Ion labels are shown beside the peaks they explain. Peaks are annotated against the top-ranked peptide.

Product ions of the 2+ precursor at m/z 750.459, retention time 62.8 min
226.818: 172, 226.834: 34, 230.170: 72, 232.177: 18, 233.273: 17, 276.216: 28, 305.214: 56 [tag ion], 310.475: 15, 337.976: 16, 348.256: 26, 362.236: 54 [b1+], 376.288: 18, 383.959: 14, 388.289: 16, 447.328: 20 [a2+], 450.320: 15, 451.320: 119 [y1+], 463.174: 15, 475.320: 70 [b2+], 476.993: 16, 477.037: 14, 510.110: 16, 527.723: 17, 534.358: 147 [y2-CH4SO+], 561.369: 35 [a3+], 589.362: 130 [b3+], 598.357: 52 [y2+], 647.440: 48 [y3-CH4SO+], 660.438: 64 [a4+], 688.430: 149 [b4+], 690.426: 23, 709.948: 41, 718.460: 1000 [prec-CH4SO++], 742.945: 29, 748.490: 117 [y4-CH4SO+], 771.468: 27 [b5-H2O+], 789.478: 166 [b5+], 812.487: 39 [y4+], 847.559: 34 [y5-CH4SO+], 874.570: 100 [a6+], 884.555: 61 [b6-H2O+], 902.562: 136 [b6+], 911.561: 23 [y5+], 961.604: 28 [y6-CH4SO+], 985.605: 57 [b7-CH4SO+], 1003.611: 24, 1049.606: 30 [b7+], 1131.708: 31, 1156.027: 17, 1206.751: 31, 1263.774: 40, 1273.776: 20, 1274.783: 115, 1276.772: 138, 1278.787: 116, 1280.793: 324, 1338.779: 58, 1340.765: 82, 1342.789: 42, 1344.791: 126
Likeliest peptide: (+304.21)-GLNVTIM(+15.99)K(+304.21) (prob. 0.99)
PTMs: a TMTpro tag on the N-terminus, oxidation on M7 and a TMTpro tag on K8
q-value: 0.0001
Precursor neutral mass: 1498.903 Da
Order taken from the database: none

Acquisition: Proteins were subjected to digestion with trypsin. Acquisition was done on Orbitrap Fusion Lumos.